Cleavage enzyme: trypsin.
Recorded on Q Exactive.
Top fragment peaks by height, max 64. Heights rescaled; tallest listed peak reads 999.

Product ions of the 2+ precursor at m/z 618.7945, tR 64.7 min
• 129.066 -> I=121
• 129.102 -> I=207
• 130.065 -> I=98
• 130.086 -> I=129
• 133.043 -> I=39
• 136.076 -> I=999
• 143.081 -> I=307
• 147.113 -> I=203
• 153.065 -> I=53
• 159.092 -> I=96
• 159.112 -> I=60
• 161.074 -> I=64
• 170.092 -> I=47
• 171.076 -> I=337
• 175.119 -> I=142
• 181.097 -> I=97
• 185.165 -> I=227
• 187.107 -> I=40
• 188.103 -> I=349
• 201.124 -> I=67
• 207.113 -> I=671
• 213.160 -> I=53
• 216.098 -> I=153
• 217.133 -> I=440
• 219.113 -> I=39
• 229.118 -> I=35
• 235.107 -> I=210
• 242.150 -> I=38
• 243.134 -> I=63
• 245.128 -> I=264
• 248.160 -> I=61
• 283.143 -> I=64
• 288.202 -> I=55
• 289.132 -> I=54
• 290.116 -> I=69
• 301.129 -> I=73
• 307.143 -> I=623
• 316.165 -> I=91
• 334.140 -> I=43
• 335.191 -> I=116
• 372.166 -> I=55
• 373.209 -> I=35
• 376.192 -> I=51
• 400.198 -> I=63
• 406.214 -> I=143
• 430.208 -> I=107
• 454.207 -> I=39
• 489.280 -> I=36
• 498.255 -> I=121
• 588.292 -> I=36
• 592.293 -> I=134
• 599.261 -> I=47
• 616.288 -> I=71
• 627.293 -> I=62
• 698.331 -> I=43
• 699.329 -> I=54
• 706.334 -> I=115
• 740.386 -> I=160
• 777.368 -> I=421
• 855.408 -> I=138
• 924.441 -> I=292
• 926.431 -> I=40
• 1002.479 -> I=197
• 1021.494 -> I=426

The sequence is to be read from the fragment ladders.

The neutral mass is 1235.574 Da for the 2+ precursor at m/z 618.7945.

y series, reading in from the C-terminus, initial value water plus a proton (19.018):
y1 147.113: +128.095 = K
y2 248.160: +101.047 = T
y3 335.191: +87.031 = S
y4 498.255: +163.064 = Y
y5 627.293: +129.038 = E
y6 740.386: +113.093 = L/I
y7 855.408: +115.022 = D
y8 1002.479: +147.071 = F
From the final y ion to the whole peptide (MH+): 234.10 = a mass that would fit A + Y, or F + S, or H + P

Together the steps give [234.10 Da]FDLEYSTK, with each open stretch written as its mass. L is written for L/I.

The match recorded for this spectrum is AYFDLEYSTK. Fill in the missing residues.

AY weighs 234.100, for the gap of 234.10.
The peptide's calculated mass is 1235.571 Da.

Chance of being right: 0.99
Fragment assignments: 129.10 y1-H2O, 130.09 y1-NH3, 136.08 imm Y, 147.11 y1, 207.11 a2, 235.11 b2, 248.16 y2, 335.19 y3, 498.26 y4, 627.29 y5, 740.39 y6, 855.41 y7, 1002.48 y8